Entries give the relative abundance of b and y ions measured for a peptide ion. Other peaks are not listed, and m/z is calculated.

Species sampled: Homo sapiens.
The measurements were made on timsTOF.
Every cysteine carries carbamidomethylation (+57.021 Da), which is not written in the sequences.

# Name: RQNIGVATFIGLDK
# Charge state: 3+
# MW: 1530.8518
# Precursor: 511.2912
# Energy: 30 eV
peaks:
	262.14;791 y2
	399.21;920 b3
	432.25;574 y4
	512.29;999 b4
	545.33;673 y5
	569.32;910 b5
	668.38;129 b6
	692.40;643 y6
	693.38;633 b13^2
	739.42;208 b7
	793.45;781 y7
	864.48;544 y8
	963.55;495 y9
//

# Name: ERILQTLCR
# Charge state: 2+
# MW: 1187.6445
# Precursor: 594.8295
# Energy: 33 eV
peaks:
	286.15;423 b2
	399.24;708 b3
	448.23;397 y3
	512.32;278 b4
	677.34;999 y5
	790.42;357 y6
	903.51;470 y7
	1014.54;549 b8
//

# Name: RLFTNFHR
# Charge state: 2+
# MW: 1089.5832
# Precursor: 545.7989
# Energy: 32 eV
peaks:
	417.26;999 b3
	573.29;772 y4
	632.35;216 b5
	674.34;726 y5
	779.42;738 b6
	821.41;511 y6
	916.48;295 b7
	934.49;500 y7
//

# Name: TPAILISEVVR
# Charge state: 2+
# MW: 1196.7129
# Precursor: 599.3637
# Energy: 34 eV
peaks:
	502.30;835 y4
	589.33;705 y5
	702.41;846 y6
	815.50;964 y7
	928.58;799 y8
	999.62;259 y9
	1096.67;999 y10
//

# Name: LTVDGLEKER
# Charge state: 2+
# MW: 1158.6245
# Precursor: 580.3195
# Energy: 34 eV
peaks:
	486.26;689 b5
	561.30;999 y4
	674.38;999 y5
	846.43;827 y7
	945.50;632 y8
	985.52;781 b9
//

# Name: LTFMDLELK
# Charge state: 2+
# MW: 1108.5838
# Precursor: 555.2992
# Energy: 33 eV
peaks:
	260.20;301 y2
	389.24;321 y3
	502.32;422 y4
	608.27;211 b5
	617.35;502 y5
	748.39;999 y6
	895.46;492 y7
	963.49;367 b8
	996.51;331 y8
//

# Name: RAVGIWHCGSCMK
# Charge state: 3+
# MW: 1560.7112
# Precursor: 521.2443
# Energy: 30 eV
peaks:
	278.15;248 y2
	384.24;435 b4
	440.17;445 y7^2
	497.32;999 b5
	519.26;466 b9^2
	525.22;502 y4
	562.77;373 b10^2
	582.24;404 y5
	642.79;419 b11^2
	683.40;683 b6
	742.27;937 y6
	820.46;280 b7
	879.33;590 y7
	1178.49;186 y9
//

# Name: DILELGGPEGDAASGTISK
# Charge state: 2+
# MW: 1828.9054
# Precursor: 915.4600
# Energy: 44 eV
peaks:
	229.12;414 b2
	234.14;414 y2
	342.20;322 b3
	347.23;520 y3
	471.24;999 b4
	505.30;424 y5
	584.33;400 b5
	592.33;557 y6
	641.35;400 b6
	663.37;576 y7
	698.37;143 b7
	734.40;318 y8
	795.42;313 b8
	906.45;189 y10
	924.47;341 b9
	1132.55;143 y12
	1167.55;115 b12
	1189.57;276 y13
	1246.59;253 y14
	1359.68;410 y15
//

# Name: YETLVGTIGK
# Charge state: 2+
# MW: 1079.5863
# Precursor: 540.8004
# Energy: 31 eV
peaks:
	293.11;999 b2
	317.22;545 y3
	394.16;651 b3
	418.27;757 y4
	475.29;356 y5
	574.36;545 y6
	687.44;454 y7
	788.49;863 y8
	917.53;598 y9
//

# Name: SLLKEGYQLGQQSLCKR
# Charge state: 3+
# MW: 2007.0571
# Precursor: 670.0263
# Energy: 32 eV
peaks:
	396.21;486 y6^2
	396.22;427 b7^2
	460.24;794 y7^2
	460.25;886 b8^2
	545.30;545 y9^2
	545.30;394 b10^2
	609.32;383 y10^2
	609.33;481 b11^2
	791.42;205 y6
	791.43;319 b7
	904.48;356 y15^2
	919.48;999 y7
	919.49;410 b8
	1089.58;648 y9
	1089.59;275 b10
	1217.64;59 y10
	1217.65;362 b11
//

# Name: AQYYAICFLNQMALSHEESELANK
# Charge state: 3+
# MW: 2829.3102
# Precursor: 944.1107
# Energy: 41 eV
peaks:
	261.16;539 y2
	363.17;339 b3
	526.23;303 b4
	597.27;509 b5
	661.35;279 y6
	664.33;648 y12^2
	710.35;612 b6
	729.85;497 y13^2
	790.39;460 y7
	793.88;164 y14^2
	850.90;442 y15^2
	870.38;351 b7
	907.44;466 y16^2
	919.44;430 y8
	980.98;375 y17^2
	1017.45;248 b8
	1056.50;139 y9
	1060.99;999 y18^2
	1117.53;745 y19^2
	1130.53;460 b9
	1143.53;309 y10
	1153.05;121 y20^2
	1234.58;466 y21^2
	1256.61;242 y11
	1316.11;145 y22^2
	1327.65;67 y12
	1700.79;242 y15
//

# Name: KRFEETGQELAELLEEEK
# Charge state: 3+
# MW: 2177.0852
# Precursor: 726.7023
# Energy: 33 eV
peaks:
	405.20;515 y3
	424.72;827 b7^2
	488.75;999 b8^2
	534.24;546 y4
	537.29;601 y9^2
	553.27;819 b9^2
	601.81;773 y10^2
	609.81;624 b10^2
	645.33;531 b11^2
	647.32;398 y5
	690.36;492 b5
	694.35;515 y12^2
	709.85;367 b12^2
	760.41;656 y6
	791.40;539 b6
	822.93;687 b14^2
	848.43;554 b7
	889.45;156 y7
	951.98;531 b16^2
	960.49;679 y8
	976.48;180 b8
	1025.50;367 y17^2
	1073.57;414 y9
	1105.53;531 b9
	1202.62;468 y10
	1218.61;593 b10
//

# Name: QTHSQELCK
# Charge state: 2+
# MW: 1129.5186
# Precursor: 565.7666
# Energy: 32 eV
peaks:
	307.14;488 y2
	420.23;865 y3
	454.20;244 b4
	549.27;354 y4
	582.26;441 b5
	677.33;482 y5
	711.31;256 b6
	764.36;999 y6
	824.39;482 b7
	901.42;354 y7
	984.42;75 b8
//